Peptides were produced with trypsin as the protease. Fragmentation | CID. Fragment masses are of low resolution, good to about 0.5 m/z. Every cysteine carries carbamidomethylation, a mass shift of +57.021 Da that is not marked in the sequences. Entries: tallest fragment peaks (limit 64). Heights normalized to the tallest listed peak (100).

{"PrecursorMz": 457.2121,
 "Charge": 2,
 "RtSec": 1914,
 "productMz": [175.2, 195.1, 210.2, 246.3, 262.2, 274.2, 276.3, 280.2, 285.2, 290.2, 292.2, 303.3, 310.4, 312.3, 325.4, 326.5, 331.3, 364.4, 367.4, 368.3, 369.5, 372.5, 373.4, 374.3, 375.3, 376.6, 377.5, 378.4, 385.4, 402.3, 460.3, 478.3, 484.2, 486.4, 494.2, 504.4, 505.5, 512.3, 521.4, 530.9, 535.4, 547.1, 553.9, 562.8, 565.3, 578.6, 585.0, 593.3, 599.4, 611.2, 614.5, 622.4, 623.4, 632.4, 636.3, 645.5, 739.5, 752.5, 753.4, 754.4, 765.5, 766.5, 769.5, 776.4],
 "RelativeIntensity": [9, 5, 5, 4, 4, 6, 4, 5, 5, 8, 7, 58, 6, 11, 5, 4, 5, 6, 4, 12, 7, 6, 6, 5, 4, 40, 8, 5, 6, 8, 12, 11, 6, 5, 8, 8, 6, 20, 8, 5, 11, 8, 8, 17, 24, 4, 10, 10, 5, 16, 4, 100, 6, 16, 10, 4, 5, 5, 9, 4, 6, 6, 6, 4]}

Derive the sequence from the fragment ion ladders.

Neutral precursor mass: 912.410 Da, from m/z 457.2121 at charge 2+.

Here is the y series, read from the C-terminus and starting from water plus a proton (19.018):
y1 175.2: +156.2 = R
y2 246.3: +71.1 = A
y3 303.3: +57.0 = G
y4 402.3: +99.0 = V
y5 565.3: +163.0 = Y
y6 622.4: +57.1 = G
y7 769.5: +147.1 = a mass that would fit F, or M(+15.99)
Spacing between the final y ion and MH+: 143.9 = a mass that would fit G + S

Reading the b ions from the N-terminus, with a proton (1.007) as the start:
b ion 292.2: +291.2 = a mass that would fit C(+57.02) + M, or K/Q + Y
b ion 512.3: +220.1 = a mass that would fit G + Y
b ion 611.2: +98.9 = V
b ion 739.5: +128.3 = a mass that would fit K/Q, or A + G
Delta (MH+ - H2O - last b): 155.9 = R

Putting the steps together: [143.9][147.1]GYVGAR. This is not a full sequence.

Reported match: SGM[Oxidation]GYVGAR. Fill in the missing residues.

SG accounts for the 143.9 gap (calc. 144.053).
M[Oxidation] accounts for the 147.1 gap (calc. 147.035).
Total: 912.412 Da calculated, 912.410 Da from the precursor.

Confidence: secure
Fragment matches:
m/z 175.2: y(1)
m/z 246.3: y(2)
m/z 274.2: b(3)-H2O
m/z 285.2: y(3)-H2O
m/z 292.2: b(3)
m/z 303.3: y(3)
m/z 402.3: y(4)
m/z 484.2: a(5)
m/z 494.2: b(5)-H2O
m/z 512.3: b(5)
m/z 565.3: y(5)
m/z 593.3: b(6)-H2O
m/z 611.2: b(6)
m/z 622.4: y(6)
m/z 623.4: y(6) M+1
m/z 739.5: b(8)
m/z 769.5: y(7)